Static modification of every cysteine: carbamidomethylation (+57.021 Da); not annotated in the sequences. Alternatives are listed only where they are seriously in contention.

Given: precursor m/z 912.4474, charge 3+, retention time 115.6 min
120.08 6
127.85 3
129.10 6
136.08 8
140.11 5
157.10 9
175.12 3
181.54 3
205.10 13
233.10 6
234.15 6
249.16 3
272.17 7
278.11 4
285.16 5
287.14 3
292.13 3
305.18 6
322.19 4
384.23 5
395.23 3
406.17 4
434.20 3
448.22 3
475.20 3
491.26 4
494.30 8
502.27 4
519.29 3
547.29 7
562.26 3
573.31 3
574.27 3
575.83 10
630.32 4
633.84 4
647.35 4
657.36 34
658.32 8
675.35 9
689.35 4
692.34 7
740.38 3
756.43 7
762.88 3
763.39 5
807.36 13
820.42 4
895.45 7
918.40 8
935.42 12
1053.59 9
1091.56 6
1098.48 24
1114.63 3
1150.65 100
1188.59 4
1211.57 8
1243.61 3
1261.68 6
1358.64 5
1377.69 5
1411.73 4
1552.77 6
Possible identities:
1. TMQNVK[+56.0262]HPVTGQFLYQDSNWASK - probable, 90%
Mods: propionylation on K6
Formula: C122H183N33O37S
Calculated monoisotopic mass: 2734.3173 Da
Protein match: Transferrin receptor protein 1 (TFRC, P02786)
Organism: Homo sapiens
Precursor neutral mass: 2734.320 Da
Order not shown by the fragments: T1-M2, Q3-N4, K6-H7, P8-V9, T10-Q12, S18-N19, S22-K23
Interpreted peaks:
m/z 234.15: y2 +SK
m/z 305.18: y3 +A
m/z 491.26: y4 +W
m/z 692.34: y6 +SN
m/z 807.36: y7 +D
m/z 935.42: y8 +Q
m/z 1098.48: y9 +Y
m/z 1211.57: y10 +L
m/z 1358.64: y11 +F
m/z 233.10: b2 +TM
m/z 475.20: b4 +QN
m/z 574.27: b5 +V
m/z 895.45: b7 +K[+56.0262]H
m/z 1091.56: b9 +PV
m/z 1377.69: b12 +TGQ
m/z 689.35: b12^2
m/z 762.88: b13^2 +F
m/z 129.10: y1-H2O
m/z 918.40: y8-NH3
m/z 1243.61: y21-NH3^2
m/z 740.38: b6-H2O
m/z 205.10: a2
m/z 287.14: internal TGQ
m/z 434.20: internal TGQF
m/z 630.32: internal PVTGQF
m/z 120.08: immonium F
m/z 136.08: immonium Y
m/z 763.39: b13^2 13C

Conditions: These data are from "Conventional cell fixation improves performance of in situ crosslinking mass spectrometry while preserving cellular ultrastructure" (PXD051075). The study covers Escherichia coli and Homo sapiens. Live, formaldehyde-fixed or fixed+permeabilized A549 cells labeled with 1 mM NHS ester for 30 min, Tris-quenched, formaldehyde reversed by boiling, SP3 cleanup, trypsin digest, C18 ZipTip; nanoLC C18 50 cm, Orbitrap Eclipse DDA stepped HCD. Recorded for this sample: strain: A549; material: cells; treatment: 4% formaldehyde fixation; dose: 1 mM labeling reagent; time: 30 min labeling; medium: Ham's F-12K with 10% FBS. Digest: trypsin. Fragmentation by HCD; spectra measured on Orbitrap Eclipse.